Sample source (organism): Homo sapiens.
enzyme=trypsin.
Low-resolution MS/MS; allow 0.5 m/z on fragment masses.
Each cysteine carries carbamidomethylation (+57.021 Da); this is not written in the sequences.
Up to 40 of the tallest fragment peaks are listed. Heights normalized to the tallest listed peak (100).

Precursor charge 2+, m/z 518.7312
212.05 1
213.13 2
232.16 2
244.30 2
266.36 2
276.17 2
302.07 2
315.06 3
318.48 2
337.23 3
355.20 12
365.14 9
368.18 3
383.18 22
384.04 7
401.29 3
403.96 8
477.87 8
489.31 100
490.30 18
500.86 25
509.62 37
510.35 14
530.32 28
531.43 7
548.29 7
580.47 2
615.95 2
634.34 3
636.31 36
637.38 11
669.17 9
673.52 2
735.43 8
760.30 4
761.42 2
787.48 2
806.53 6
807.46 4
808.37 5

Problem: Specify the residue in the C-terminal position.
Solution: Arginine [R].

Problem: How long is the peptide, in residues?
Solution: It contains 9 residues.

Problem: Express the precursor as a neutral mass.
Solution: 1035.448 Da [(m/z − 1.00728) × 2].

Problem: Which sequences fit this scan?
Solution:
  ETAVM[Oxidation]PCGR: very strong, 99%

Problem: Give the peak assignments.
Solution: [(213.13, "b2-H2O"), (232.16, "y2"), (302.07, "b3"), (368.18, "y6 2+"), (383.18, "b4-H2O"), (384.04, "b4-H2O 13C"), (401.29, "b4"), (403.96, "y7 2+"), (489.31, "y4"), (490.30, "y4 13C"), (509.62, "precursor-H2O 2+"), (530.32, "b5-H2O"), (531.43, "b5-H2O 13C"), (548.29, "b5"), (636.31, "y5"), (637.38, "y5 13C"), (735.43, "y6"), (787.48, "b7-H2O"), (806.53, "y7")]

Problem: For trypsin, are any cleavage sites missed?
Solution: There are none.

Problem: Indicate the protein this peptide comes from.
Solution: E3 ubiquitin-protein ligase RNF168 (RNF168, Q8IYW5), residues 342 to 350.

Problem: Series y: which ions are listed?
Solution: y2, y4, y5, y6 and y7.

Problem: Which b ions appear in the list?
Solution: b3, b4 and b5.